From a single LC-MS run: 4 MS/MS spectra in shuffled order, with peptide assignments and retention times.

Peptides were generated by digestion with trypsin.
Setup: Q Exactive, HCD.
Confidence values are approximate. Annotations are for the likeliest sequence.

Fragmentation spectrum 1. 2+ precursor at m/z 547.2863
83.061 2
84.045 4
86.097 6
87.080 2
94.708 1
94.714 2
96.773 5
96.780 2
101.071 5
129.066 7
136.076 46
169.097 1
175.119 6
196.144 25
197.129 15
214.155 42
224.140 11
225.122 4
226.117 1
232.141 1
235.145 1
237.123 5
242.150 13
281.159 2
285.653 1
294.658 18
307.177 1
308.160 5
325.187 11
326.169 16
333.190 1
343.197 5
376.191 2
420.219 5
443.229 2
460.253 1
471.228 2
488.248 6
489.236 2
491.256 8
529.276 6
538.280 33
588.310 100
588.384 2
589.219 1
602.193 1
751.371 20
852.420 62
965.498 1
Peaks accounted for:
175.119 → y1 +R
232.141 → y2 +G
333.190 → y3 +T
420.219 → y4 +S
491.256 → y5 +A
588.310 → y6 +P
294.658 → y6++
751.371 → y7 +Y
376.191 → y7++
852.420 → y8 +T
965.498 → y9 +I
242.150 → b2 +QI
343.197 → b3 +T
237.123 → y5-H2O++
285.653 → y6-H2O++
224.140 → b2-H2O
225.122 → b2-NH3
325.187 → b3-H2O
326.169 → b3-NH3
488.248 → b4-H2O
489.236 → b4-NH3
101.071 → a1
214.155 → a2
538.280 → parent-H2O++
169.097 → int(PA)
84.045 → immonium Q-NH3
86.097 → immonium L/I
136.076 → immonium Y
Top hit: QITYPASTGR
Probability: 0.99
RT (min): 69.2

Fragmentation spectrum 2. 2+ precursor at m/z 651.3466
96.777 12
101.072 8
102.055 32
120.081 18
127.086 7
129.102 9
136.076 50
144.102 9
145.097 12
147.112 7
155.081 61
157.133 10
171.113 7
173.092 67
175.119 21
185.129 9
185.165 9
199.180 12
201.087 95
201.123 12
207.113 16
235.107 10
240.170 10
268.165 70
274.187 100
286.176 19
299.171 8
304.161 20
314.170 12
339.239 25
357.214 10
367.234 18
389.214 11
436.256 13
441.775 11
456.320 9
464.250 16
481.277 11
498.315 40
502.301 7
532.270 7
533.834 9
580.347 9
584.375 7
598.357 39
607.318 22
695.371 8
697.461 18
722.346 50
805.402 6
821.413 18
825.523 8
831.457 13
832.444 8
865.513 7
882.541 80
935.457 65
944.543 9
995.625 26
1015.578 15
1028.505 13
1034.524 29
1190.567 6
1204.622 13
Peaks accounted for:
175.119 → y1 +R
274.187 → y2 +V
389.214 → y3 +D
607.318 → y5 +FA
722.346 → y6 +D
821.413 → y7 +V
935.457 → y8 +N
1034.524 → y9 +V
1204.622 → y11 +GL
155.081 → b2 +PG
268.165 → b3 +L
367.234 → b4 +V
481.277 → b5 +N
580.347 → b6 +V
695.371 → b7 +D
1028.505 → b10 +FAD
464.250 → b5-NH3
127.086 → a2
240.170 → a3
339.239 → a4
171.113 → int(GL)
120.081 → immonium F
Top hit: PGLVNVDFADVR
Probability: 0.99
RT (min): 161.6

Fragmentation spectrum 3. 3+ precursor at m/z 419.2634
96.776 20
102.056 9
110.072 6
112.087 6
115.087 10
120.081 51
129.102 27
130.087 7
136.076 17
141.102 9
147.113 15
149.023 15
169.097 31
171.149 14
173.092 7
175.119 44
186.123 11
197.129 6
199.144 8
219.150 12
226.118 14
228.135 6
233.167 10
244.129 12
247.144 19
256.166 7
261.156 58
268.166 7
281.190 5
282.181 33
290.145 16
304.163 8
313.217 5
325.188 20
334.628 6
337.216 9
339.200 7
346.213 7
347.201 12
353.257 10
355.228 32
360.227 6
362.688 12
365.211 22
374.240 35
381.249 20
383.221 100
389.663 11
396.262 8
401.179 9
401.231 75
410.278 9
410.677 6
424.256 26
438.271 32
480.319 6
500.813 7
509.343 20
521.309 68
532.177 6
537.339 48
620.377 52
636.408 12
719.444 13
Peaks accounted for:
147.113 → y1 +K
261.156 → y2 +N
374.240 → y3 +L
521.309 → y4 +F
620.377 → y5 +V
719.444 → y6 +V
360.227 → y6++
500.813 → y9++ +PAL
256.166 → b3 +VGV
424.256 → b5 +PA
537.339 → b6 +L
636.408 → b7 +V
130.087 → y1-NH3
244.129 → y2-NH3
129.102 → a2
396.262 → a5
509.343 → a6
268.166 → int(VPA)
282.181 → int(PAL)
325.188 → int(GVPA)
346.213 → int(VVF)
381.249 → int(VPAL)
480.319 → int(PALVV)
120.081 → immonium F
Top hit: VGVPALVVFLNK
Probability: 0.99
RT (min): 209.0

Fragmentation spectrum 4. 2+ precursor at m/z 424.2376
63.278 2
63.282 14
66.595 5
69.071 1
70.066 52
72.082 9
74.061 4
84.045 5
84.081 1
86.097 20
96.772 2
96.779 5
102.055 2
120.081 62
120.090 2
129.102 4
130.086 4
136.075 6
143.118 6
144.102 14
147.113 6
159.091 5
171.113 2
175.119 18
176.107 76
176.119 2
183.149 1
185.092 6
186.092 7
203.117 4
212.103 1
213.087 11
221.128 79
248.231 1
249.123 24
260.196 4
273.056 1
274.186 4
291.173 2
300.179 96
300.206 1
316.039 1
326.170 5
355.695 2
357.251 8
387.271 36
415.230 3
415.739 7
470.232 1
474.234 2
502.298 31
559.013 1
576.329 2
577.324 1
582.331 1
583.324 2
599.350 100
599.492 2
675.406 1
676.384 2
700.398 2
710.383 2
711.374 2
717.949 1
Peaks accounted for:
175.119 → y1 +R
274.186 → y2 +V
387.271 → y3 +L
502.298 → y4 +D
599.350 → y5 +P
300.179 → y5++
700.398 → y6 +T
249.123 → b2 +FT
291.173 → y5-H2O++
221.128 → a2
415.230 → parent-H2O++
185.092 → int(PD-CO)
213.087 → int(PD)
326.170 → int(PDL)
70.066 → immonium P
72.082 → immonium V
74.061 → immonium T
86.097 → immonium L/I
120.081 → immonium F
176.119 → y1 M+1
Top hit: FTPDLVR
Probability: 0.99
RT (min): 99.4